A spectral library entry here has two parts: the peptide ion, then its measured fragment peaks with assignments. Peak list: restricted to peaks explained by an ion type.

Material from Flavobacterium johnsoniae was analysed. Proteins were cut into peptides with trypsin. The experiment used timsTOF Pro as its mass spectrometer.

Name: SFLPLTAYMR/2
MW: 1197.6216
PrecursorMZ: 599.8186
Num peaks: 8
235.105 1 b2
540.256 12 y4
641.307 22 y5
736.388 2 y6-H2O
754.386 16 y6
834.411 3 y7-NH3
851.442 100 y7
964.532 8 y8
P(correct): 99%